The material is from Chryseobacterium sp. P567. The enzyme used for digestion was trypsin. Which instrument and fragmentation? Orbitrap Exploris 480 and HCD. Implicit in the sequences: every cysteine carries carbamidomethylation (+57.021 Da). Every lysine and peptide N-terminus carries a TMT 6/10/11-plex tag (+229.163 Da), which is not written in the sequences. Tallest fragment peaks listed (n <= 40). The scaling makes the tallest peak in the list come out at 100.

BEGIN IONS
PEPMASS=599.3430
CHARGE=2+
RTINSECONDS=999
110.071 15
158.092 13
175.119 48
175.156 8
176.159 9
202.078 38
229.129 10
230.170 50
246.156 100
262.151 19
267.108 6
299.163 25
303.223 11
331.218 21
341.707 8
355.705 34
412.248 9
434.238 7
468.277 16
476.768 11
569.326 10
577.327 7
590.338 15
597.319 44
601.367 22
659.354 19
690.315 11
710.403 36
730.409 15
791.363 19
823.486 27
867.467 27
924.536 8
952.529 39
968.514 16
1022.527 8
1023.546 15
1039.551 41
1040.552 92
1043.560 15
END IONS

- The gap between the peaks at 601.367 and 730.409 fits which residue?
  The observed gap, 129.042, agrees with the residue mass of glutamate (E), 129.043.

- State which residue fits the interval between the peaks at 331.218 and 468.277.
  Observed 137.059, residue mass 137.059, matched to histidine (H).

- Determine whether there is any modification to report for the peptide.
  None.

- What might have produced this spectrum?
  - THELLEAR (prob. 0.99)

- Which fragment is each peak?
  m/z 110.071: imm H
m/z 158.092: y1-NH3
m/z 175.119: y1
m/z 229.129: y2-NH3
m/z 230.170: tag ion
m/z 246.156: y2
m/z 267.108: internal-HE
m/z 303.223: a1
m/z 331.218: b1
m/z 355.705: b4^2
m/z 412.248: b5^2
m/z 434.238: y7^2
m/z 468.277: b2
m/z 476.768: b6^2
m/z 569.326: a3
m/z 590.338: precursor-H2O^2
m/z 597.319: b3
m/z 601.367: y5
m/z 710.403: b4
m/z 730.409: y6
m/z 823.486: b5
m/z 867.467: y7
m/z 924.536: a6
m/z 952.529: b6

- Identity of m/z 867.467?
  m/z 867.467 is y7: the last 7 residues (HELLEAR), charge 1+.

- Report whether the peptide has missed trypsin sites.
  Zero missed sites.

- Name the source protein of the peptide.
  PIG-L family deacetylase (EG352_07990, A0AAD1DV21, Chryseobacterium indologenes), residues 98 to 105; the same sequence is also encoded elsewhere (other genes: 4).